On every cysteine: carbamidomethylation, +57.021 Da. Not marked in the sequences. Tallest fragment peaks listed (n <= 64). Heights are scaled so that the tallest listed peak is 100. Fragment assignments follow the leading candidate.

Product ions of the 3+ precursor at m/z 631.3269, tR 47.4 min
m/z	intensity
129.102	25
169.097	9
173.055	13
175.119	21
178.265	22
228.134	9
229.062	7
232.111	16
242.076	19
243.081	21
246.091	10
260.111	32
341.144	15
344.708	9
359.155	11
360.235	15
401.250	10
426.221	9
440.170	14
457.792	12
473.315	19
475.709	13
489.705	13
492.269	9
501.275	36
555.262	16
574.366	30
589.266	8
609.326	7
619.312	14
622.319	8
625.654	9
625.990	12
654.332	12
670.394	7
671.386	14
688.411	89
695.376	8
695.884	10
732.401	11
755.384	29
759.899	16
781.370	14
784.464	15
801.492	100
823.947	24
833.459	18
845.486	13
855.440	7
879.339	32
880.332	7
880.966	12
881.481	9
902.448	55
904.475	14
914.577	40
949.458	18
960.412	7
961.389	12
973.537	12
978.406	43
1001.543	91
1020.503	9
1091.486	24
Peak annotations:
y1 +R 175.119
y3 +GK 360.235
y4 +L 473.315
y5 +T 574.366
y6 +N 688.411
y6(2+) 344.708
y7 +I 801.492
y7(2+) 401.250
y8 +I 914.577
y8(2+) 457.792
y12(2+) 695.376
y13(2+) +E 759.899
y14(2+) +K 823.947
y15(2+) +N 880.966
b2 +MN 246.091
b7 879.339
b7(2+) 440.170
b8 +V 978.406
b8(2+) 489.705
b9 +I 1091.486
y6-H2O 670.394
y6-NH3 671.386
y7-NH3 784.464
b2-NH3 229.062
prec-NH3(3+) 625.654
int(IN) 228.134
prec-NH3(3+)+i 625.990
y12(2+)+i 695.884
Best hit: MNKETCDVIINTLGKR
Reliability: 0.99
PTMs: only the fixed ones; Elemental formula: C78H138N24O26S2; Mass error: -3.5 ppm; Share of listed intensity explained: 49%; From protein: Polymeric immunoglobulin receptor (Pigr, O70570); Neutral mass: 1890.959 Da

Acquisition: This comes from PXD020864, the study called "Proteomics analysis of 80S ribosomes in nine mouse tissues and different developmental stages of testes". Sample from Mus musculus. The sample: material: liver; time: adult; extract: 80S ribosome (monosome) proteins. Proteolysis: trypsin. Fragment spectra were generated by HCD and measured on Orbitrap Fusion Lumos.